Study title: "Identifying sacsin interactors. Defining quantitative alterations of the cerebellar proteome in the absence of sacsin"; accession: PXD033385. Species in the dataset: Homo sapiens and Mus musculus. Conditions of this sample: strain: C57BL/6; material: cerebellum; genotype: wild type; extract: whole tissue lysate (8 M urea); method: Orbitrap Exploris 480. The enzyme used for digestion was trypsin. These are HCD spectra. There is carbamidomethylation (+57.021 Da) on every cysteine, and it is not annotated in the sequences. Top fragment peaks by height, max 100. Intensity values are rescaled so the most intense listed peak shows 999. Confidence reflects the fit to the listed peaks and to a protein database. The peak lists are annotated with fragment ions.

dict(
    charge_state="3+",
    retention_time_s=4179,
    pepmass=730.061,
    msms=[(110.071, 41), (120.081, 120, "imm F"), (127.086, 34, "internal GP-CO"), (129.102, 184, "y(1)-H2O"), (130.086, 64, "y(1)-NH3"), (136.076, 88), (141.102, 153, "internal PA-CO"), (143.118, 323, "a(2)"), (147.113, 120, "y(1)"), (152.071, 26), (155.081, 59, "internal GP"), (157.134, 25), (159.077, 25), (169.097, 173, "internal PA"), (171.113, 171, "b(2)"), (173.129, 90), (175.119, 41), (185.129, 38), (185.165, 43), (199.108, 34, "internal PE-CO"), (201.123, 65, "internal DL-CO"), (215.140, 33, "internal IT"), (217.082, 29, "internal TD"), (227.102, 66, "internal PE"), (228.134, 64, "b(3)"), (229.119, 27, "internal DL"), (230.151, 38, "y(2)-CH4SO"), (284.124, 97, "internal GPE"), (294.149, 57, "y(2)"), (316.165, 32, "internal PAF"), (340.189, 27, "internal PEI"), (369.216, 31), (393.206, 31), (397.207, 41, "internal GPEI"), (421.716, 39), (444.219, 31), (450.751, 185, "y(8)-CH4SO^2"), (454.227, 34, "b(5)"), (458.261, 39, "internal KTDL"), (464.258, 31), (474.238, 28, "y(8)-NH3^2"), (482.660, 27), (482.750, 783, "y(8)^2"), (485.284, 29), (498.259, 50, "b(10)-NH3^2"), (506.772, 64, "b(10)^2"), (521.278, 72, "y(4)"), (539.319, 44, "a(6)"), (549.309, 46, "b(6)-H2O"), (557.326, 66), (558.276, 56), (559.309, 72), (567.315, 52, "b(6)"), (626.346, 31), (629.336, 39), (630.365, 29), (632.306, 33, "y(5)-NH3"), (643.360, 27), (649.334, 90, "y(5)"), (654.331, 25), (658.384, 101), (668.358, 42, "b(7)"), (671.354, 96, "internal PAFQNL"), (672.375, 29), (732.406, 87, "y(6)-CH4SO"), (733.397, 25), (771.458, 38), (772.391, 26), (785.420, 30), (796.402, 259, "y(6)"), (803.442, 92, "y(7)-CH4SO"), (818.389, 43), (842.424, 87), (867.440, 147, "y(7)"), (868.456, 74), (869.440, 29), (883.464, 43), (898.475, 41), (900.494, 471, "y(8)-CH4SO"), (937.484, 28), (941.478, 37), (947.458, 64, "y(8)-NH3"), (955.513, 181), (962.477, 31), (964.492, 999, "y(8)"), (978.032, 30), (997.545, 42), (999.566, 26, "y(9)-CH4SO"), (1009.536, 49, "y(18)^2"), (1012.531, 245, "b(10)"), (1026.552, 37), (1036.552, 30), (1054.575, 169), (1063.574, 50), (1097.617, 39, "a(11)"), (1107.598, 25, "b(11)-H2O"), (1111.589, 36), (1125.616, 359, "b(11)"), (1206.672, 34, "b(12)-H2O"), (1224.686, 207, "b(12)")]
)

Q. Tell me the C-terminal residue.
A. Residue: lysine (K).

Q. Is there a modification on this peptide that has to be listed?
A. Yes. To report: oxidation on M19.

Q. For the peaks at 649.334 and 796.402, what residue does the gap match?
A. Spacing 147.068 -> phenylalanine (F), residue mass 147.068.

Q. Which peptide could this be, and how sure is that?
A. {"AVGPEITKTDLVPAFQNLM(ox)K": "almost certain"}

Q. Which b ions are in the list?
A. b2, b3, b5, b6, b7, b10, b11 and b12.

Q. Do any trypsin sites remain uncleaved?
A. The number of missed sites is 1: after K8.